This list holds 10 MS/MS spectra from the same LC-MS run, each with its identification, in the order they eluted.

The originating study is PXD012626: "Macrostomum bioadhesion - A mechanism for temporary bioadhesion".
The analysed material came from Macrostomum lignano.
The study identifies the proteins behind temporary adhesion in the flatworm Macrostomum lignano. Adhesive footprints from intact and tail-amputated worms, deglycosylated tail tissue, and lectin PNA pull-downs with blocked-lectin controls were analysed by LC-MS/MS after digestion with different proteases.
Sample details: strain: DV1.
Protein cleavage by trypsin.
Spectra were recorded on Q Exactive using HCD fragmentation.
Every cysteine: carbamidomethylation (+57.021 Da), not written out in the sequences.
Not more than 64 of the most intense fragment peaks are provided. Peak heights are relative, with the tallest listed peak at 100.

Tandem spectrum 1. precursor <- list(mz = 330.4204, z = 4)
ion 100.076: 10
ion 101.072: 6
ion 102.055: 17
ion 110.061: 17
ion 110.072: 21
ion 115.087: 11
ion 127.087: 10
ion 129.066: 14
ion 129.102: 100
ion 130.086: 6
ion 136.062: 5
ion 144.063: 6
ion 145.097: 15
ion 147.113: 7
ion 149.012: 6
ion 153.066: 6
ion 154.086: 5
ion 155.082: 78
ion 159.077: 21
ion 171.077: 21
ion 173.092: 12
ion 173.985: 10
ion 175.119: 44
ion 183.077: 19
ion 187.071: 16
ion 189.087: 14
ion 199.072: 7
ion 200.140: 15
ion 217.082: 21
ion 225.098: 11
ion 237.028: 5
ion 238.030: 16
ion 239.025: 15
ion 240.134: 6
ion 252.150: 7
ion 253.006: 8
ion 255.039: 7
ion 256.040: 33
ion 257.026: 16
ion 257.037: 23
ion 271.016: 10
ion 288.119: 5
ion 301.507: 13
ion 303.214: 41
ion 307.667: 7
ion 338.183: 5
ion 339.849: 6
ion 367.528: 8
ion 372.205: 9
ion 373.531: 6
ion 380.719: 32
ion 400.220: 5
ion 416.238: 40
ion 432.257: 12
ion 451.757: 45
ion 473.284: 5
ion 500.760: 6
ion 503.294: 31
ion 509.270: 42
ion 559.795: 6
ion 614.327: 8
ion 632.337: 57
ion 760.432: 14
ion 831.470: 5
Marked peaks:
- y1, 175.119
- y2, 303.214
- y3, 432.257
- y4, 503.294
- y4^2, 252.150
- y5, 632.337
- y6, 760.432
- y6^2, 380.719
- y7, 831.470
- y7^2, 416.238
- y8^2, 451.757
- y8^3, 301.507
- y9^2, 509.270
- y9^3, 339.849
- y10^2, 559.795
- y10^3, 373.531
- y5-H2O, 614.327
- y5-H2O^2, 307.667
- y6-NH3^2, 372.205
- y9-NH3^2, 500.760
- b2-H2O, 183.077
- a1, 102.055
- a2, 173.092
- DA-CO internal, 159.077
- DA internal, 187.071
- TD-CO internal, 189.087
- TD-H2O internal, 199.072
- AK internal, 200.140
- TD internal, 217.082
- ATD internal, 288.119
- AAKE internal, 400.220
Candidate peptides:
  EATDAAKEAEKR	0.99

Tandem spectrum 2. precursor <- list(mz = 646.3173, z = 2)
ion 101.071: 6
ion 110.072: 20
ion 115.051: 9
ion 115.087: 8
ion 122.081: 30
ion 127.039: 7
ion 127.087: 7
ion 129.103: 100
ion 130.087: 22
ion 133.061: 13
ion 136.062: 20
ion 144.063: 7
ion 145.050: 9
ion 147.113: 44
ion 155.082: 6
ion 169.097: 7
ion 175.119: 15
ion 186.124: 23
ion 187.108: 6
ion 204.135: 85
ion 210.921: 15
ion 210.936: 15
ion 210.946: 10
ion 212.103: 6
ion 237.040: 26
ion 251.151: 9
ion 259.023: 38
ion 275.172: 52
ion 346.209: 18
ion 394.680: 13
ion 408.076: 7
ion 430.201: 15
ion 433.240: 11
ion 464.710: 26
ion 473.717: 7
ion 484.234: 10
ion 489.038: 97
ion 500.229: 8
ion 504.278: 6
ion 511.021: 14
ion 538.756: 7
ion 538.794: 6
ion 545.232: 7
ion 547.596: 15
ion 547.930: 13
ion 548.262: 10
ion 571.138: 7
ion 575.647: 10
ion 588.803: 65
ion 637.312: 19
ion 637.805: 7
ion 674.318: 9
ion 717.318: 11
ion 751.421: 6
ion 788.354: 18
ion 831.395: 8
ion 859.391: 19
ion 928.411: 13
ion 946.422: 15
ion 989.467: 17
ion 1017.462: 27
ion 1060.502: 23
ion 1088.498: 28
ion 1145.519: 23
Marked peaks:
- y1, 147.113
- y2, 204.135
- y3, 275.172
- y4, 346.209
- y5, 433.240
- y6, 504.278
- y13^2, 588.803
- b5, 545.232
- b7, 717.318
- b8, 788.354
- b8^2, 394.680
- b9, 859.391
- b9^2, 430.201
- b10, 946.422
- b10^2, 473.717
- b11, 1017.462
- b12, 1088.498
- b13, 1145.519
- y1-H2O, 129.103
- y1-NH3, 130.087
- y2-H2O, 186.124
- y2-NH3, 187.108
- b10-H2O, 928.411
- b10-H2O^2, 464.710
- b11-H2O^2, 500.229
- a9, 831.395
- a11, 989.467
- a12, 1060.502
- parent-H2O^2, 637.312
- parent-NH3^2, 637.805
Candidate peptides:
  DSRGETAAASAAGK	0.99

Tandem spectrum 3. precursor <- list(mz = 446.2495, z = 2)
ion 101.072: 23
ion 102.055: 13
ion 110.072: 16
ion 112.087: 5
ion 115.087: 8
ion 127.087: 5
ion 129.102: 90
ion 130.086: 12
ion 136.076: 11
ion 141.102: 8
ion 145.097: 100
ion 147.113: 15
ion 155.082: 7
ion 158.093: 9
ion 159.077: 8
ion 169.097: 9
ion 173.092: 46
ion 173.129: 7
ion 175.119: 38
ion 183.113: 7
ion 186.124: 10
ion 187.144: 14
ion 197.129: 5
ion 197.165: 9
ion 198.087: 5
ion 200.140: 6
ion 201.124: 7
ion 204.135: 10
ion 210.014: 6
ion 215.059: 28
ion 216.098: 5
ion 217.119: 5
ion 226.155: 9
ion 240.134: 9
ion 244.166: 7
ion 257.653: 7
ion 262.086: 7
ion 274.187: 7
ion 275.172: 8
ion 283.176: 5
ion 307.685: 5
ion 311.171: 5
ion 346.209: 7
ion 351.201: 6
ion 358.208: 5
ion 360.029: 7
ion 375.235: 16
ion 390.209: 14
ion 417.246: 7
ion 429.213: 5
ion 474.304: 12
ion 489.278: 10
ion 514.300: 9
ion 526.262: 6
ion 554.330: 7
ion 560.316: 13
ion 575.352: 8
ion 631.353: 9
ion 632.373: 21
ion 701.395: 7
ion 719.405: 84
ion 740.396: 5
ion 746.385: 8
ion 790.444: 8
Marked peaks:
- y1, 175.119
- y2, 274.187
- y3, 375.235
- y4, 474.304
- y5, 575.352
- y6, 632.373
- y7, 719.405
- y8, 790.444
- b2, 173.092
- y1-NH3, 158.093
- y3-NH3, 358.208
- y6-H2O^2, 307.685
- y7-H2O, 701.395
- y7-H2O^2, 351.201
- b2-H2O, 155.082
- a2, 145.097
- AS internal, 159.077
- TV-CO internal, 173.129
- TV-H2O internal, 183.113
- ASG-H2O internal, 198.087
- TV internal, 201.124
- ASG internal, 216.098
- immonium R-NH3, 112.087
Candidate peptides:
  TASGTVTVR	0.99

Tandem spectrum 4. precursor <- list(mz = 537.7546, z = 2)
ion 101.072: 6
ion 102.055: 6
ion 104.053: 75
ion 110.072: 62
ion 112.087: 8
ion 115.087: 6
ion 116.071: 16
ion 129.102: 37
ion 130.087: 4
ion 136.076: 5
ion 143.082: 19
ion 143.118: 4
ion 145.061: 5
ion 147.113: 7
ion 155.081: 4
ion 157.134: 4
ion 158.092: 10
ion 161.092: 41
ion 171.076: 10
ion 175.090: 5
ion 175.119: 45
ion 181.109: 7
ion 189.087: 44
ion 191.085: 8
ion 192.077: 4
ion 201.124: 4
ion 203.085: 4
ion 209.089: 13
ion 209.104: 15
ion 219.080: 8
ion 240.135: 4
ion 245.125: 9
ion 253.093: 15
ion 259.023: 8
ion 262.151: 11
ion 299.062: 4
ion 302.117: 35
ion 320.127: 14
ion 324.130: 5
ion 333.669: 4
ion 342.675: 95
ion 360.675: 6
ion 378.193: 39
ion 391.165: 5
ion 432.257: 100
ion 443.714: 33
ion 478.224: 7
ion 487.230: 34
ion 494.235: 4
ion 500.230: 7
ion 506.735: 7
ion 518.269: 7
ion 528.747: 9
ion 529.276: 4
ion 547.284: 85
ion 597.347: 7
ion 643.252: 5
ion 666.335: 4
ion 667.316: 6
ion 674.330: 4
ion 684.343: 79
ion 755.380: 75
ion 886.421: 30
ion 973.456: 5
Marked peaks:
- y1, 175.119
- y2, 262.151
- y4, 432.257
- y5, 547.284
- y6, 684.343
- y6^2, 342.675
- y7, 755.380
- y7^2, 378.193
- y8, 886.421
- y8^2, 443.714
- y9, 973.456
- y9^2, 487.230
- b2, 189.087
- b3, 320.127
- b4, 391.165
- b6, 643.252
- y1-NH3, 158.092
- y2-NH3, 245.125
- y5-H2O, 529.276
- y6-H2O, 666.335
- y6-NH3, 667.316
- y6-H2O^2, 333.669
- y9-H2O^2, 478.224
- b2-H2O, 171.076
- b3-H2O, 302.117
- a2, 161.092
- parent-H2O^2, 528.747
- MA-CO internal, 175.090
- AH-CO internal, 181.109
- SM-CO internal, 191.085
- LS internal, 201.124
- MA internal, 203.085
- AH internal, 209.104
- SM internal, 219.080
- HD internal, 253.093
- AHD internal, 324.130
- immonium M, 104.053
- immonium H, 110.072
- immonium R-NH3, 112.087
Candidate peptides:
  TSMAHDGLSR	0.99

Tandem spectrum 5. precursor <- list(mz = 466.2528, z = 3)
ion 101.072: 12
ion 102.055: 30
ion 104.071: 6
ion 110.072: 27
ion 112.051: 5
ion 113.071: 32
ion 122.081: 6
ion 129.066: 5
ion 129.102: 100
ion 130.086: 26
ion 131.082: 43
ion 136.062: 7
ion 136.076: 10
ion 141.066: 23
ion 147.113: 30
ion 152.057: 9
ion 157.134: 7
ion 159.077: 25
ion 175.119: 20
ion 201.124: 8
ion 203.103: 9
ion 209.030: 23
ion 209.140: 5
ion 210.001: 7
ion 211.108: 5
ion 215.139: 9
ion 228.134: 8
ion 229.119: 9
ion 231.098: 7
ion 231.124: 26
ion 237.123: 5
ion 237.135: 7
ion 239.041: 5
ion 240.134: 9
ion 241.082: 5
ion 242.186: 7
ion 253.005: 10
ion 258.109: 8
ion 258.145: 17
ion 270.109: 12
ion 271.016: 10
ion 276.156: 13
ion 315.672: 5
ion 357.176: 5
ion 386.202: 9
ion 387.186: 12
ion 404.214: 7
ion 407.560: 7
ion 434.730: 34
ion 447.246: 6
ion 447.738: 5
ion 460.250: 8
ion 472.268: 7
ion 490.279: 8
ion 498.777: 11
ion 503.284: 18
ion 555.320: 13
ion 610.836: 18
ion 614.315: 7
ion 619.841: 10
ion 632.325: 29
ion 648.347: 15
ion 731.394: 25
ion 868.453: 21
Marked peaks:
- y1, 147.113
- y2, 276.156
- y3, 404.214
- y4, 503.284
- y5, 632.325
- y6, 731.394
- y7, 868.453
- y7^2, 434.730
- y8^2, 498.777
- y9^2, 555.320
- y10^2, 619.841
- y11^3, 447.246
- b2, 159.077
- b8^2, 447.738
- y1-H2O, 129.102
- y1-NH3, 130.086
- y2-H2O, 258.145
- y3-H2O, 386.202
- y3-NH3, 387.186
- y5-H2O, 614.315
- y10-H2O^2, 610.836
- b2-H2O, 141.066
- b3-H2O, 270.109
- b6-H2O, 648.347
- a2, 131.082
- parent-H2O^3, 460.250
- VE-CO internal, 201.124
- TE-CO internal, 203.103
- HV-CO internal, 209.140
- VE-H2O internal, 211.108
- VQ internal, 228.134
- VE internal, 229.119
- TE internal, 231.098
- HV internal, 237.135
- LK internal, 242.186
- QE internal, 258.109
- EVQ internal, 357.176
- immonium Q, 101.072
- immonium E, 102.055
- immonium H, 110.072
Candidate peptides:
  GTELKHVEVQEK	0.99

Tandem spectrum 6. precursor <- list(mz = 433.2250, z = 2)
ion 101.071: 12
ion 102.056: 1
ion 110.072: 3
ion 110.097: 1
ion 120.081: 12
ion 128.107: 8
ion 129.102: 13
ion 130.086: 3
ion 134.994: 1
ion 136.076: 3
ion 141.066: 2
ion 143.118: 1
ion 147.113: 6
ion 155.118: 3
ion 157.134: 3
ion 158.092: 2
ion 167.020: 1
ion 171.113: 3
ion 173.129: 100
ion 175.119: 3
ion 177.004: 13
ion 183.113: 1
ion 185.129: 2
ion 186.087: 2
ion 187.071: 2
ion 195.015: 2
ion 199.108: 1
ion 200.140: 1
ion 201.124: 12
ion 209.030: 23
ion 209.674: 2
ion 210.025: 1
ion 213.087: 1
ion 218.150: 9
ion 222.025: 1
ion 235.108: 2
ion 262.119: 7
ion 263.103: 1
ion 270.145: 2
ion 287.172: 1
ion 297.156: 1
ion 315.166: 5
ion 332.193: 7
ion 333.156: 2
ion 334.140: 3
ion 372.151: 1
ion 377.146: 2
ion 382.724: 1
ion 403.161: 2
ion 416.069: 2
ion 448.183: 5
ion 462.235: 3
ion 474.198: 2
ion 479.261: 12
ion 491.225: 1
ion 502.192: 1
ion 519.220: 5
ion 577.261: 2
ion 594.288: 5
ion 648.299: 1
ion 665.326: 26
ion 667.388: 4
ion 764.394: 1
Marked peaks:
- y1, 147.113
- y2, 218.150
- y3, 332.193
- y4, 479.261
- y5, 594.288
- y6, 665.326
- y7, 764.394
- b2, 201.124
- b6, 648.299
- y1-H2O, 129.102
- y1-NH3, 130.086
- y2-H2O, 200.140
- y3-NH3, 315.166
- y4-NH3, 462.235
- y5-NH3, 577.261
- b2-H2O, 183.113
- a2, 173.129
- VA-CO internal, 143.118
- NA-CO internal, 158.092
- VA internal, 171.113
- NA internal, 186.087
- AD internal, 187.071
- DF-CO internal, 235.108
- FN internal, 262.119
- DF internal, 263.103
- FNA internal, 333.156
- ADF internal, 334.140
- DFN internal, 377.146
- ADFN internal, 448.183
- immonium F, 120.081
Candidate peptides:
  TVADFNAK	0.99

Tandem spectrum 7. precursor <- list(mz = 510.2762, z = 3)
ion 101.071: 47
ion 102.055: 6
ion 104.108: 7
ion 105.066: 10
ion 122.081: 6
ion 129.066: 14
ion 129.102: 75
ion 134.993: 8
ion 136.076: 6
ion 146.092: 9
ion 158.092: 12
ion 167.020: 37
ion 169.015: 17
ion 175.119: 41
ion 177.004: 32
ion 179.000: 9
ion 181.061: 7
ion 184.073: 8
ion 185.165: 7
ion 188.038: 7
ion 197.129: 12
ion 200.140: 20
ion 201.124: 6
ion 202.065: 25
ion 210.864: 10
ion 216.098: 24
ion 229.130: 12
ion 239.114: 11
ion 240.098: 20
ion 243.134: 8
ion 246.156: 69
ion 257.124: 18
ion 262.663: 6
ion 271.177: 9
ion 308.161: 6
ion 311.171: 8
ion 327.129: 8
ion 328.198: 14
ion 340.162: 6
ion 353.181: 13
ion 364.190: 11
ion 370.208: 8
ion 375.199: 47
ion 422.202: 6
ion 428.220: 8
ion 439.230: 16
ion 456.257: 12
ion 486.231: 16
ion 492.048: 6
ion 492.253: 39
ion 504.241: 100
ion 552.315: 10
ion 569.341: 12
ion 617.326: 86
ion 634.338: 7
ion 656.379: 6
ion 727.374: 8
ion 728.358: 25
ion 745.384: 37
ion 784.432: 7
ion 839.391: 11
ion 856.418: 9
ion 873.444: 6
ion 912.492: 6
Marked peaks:
- y1, 175.119
- y2, 246.156
- y3, 375.199
- y4, 504.241
- y5, 617.326
- y6, 745.384
- y7, 873.444
- b2, 200.140
- b3, 328.198
- b4, 456.257
- b5, 569.341
- b6, 656.379
- b7, 784.432
- b8, 912.492
- y1-NH3, 158.092
- y2-NH3, 229.130
- y4-H2O, 486.231
- y6-H2O, 727.374
- y6-NH3, 728.358
- y6-H2O^2, 364.190
- y7-NH3, 856.418
- y7-H2O^2, 428.220
- b3-NH3, 311.171
- b4-NH3, 439.230
- b5-NH3, 552.315
- LS internal, 201.124
- SQ internal, 216.098
- LE internal, 243.134
- QQ internal, 257.124
- QQL internal, 370.208
- immonium Q, 101.071
- immonium E, 102.055
Candidate peptides:
  AKQQLSQQLEEAR	0.95

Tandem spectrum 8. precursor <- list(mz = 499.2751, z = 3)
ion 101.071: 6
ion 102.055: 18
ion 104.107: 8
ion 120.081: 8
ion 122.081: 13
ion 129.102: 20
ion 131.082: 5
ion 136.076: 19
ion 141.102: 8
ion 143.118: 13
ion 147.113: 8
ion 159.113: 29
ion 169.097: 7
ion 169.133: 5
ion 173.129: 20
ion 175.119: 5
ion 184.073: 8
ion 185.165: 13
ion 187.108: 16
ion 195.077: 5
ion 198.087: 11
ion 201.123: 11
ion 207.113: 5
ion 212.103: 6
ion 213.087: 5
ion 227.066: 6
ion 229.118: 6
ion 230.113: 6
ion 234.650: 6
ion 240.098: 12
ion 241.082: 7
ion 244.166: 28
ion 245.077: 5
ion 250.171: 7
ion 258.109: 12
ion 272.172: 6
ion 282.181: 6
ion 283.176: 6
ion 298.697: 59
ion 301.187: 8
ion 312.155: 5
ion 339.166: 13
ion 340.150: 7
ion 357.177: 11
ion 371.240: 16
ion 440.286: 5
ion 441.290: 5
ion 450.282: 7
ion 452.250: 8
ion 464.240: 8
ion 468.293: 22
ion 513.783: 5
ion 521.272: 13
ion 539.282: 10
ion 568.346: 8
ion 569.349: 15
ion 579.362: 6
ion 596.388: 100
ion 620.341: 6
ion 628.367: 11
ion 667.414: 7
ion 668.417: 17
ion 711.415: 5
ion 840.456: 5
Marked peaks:
- y1, 147.113
- y4^2, 250.171
- y5, 596.388
- y5^2, 298.697
- y6, 711.415
- y7, 840.456
- y9^2, 513.783
- b2, 258.109
- b3, 357.177
- y1-H2O, 129.102
- y5-NH3, 579.362
- b2-H2O, 240.098
- b2-NH3, 241.082
- b3-H2O, 339.166
- b3-NH3, 340.150
- b4-H2O, 452.250
- b5-H2O, 539.282
- a1, 101.071
- a2, 230.113
- PPVR internal, 450.282
- immonium E, 102.055
Candidate peptides:
  QEVISVEDPPVRK	0.99

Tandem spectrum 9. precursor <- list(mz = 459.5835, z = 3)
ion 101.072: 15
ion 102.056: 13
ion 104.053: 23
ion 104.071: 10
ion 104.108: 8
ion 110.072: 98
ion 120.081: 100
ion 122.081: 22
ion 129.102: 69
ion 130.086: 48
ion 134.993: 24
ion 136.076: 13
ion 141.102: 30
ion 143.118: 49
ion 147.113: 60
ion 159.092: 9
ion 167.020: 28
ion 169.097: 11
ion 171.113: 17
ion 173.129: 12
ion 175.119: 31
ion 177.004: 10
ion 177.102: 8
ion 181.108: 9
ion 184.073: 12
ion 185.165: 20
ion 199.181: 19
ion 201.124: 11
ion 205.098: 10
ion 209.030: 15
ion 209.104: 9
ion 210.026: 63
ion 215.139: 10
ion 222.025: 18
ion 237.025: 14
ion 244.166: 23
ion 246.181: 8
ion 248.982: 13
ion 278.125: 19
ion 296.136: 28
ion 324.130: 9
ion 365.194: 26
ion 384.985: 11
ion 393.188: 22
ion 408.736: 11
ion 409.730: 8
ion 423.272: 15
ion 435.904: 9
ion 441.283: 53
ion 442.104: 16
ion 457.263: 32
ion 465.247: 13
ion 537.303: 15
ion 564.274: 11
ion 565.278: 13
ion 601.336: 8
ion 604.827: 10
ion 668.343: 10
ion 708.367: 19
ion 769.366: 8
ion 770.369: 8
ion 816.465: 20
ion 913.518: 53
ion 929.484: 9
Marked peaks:
- y1, 147.113
- y2, 246.181
- y7, 816.465
- y7^2, 408.736
- y8, 913.518
- y8^2, 457.263
- y11^2, 604.827
- y12^3, 435.904
- b2, 169.097
- y1-H2O, 129.102
- y1-NH3, 130.086
- y5-NH3, 601.336
- a2, 141.102
- SAH-H2O internal, 278.125
- SAH internal, 296.136
- PSAH internal, 393.188
- PPTLQ internal, 537.303
- PPTLQM internal, 668.343
- immonium Q, 101.072
- immonium M, 104.053
- immonium H, 110.072
Candidate peptides:
  APSAHPPTLQMVK	0.90

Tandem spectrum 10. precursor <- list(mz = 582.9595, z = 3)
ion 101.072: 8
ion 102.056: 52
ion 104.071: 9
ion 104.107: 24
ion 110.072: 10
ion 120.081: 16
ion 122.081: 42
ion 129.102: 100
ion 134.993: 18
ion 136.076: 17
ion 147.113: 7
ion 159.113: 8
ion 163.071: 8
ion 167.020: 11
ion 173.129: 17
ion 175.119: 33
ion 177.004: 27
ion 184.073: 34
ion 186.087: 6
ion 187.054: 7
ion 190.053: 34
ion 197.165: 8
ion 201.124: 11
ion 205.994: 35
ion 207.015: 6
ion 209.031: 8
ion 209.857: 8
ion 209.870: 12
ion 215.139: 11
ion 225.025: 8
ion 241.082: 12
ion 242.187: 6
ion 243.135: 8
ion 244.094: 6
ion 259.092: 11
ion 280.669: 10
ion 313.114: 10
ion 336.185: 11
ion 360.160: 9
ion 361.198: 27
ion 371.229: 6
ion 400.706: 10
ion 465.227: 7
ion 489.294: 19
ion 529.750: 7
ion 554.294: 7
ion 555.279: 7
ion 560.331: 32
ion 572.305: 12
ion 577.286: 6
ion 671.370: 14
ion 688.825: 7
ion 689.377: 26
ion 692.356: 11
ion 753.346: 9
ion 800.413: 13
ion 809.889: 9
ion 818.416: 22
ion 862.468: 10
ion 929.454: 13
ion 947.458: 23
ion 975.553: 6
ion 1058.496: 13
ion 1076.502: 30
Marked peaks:
- y1, 175.119
- y2, 361.198
- y3, 489.294
- y4, 560.331
- y4^2, 280.669
- y5, 689.377
- y6, 818.416
- y7, 947.458
- y8, 1076.502
- y11^2, 688.825
- y12^2, 753.346
- y13^2, 809.889
- b2, 242.187
- b3, 371.229
- b5, 572.305
- b6, 671.370
- b6^2, 336.185
- b7, 800.413
- b7^2, 400.706
- b8, 929.454
- b8^2, 465.227
- b9, 1058.496
- b9^2, 529.750
- b5-H2O, 554.294
- b5-NH3, 555.279
- parent-NH3^3, 577.286
- immonium E, 102.056
Candidate peptides:
  KLENSVEEEEAKWR	0.99